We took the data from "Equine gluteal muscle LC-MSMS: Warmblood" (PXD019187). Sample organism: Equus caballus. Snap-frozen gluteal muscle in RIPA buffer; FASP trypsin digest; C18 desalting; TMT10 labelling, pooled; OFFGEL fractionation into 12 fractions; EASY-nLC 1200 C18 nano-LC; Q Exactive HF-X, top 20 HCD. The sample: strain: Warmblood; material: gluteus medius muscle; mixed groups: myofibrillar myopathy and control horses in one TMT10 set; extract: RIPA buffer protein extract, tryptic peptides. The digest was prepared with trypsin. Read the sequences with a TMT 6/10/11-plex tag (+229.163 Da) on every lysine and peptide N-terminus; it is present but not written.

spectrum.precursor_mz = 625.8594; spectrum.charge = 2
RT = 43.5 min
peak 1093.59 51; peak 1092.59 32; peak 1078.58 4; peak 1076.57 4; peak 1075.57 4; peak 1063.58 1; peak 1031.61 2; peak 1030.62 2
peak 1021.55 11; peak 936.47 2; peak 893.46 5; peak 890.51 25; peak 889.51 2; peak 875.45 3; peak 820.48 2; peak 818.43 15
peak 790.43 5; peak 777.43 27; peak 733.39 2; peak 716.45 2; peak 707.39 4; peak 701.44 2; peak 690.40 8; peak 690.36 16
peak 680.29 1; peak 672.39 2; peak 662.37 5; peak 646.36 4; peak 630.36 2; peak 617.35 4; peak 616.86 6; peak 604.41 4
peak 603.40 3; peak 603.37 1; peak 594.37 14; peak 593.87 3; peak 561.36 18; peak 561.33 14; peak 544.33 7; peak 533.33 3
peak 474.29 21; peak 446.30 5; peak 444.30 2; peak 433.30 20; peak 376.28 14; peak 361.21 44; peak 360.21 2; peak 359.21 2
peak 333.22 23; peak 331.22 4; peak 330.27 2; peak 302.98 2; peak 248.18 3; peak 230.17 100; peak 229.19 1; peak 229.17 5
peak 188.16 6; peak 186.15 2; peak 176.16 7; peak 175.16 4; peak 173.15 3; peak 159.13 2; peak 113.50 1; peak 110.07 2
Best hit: MLSEQGK (confidence 99%)
PTMs: only the fixed ones
Formula: C48[13C]8H97N11[15N]2O16S
Error: -5.1 ppm
Measured neutral mass: 1249.704 Da
What each peak is: [(230.17, "whole tag"), (361.21, "b1"), (777.43, "y5"), (890.51, "y6"), (333.22, "a1"), (474.29, "b2"), (433.30, "y2"), (561.36, "y3"), (818.43, "b5"), (376.28, "y1"), (561.33, "b3"), (690.40, "y4"), (544.33, "y3-NH3"), (616.86, "prec-H2O^2"), (446.30, "a2"), (790.43, "a5"), (617.35, "prec-NH3^2"), (875.45, "b6"), (533.33, "a3"), (672.39, "y4-H2O")]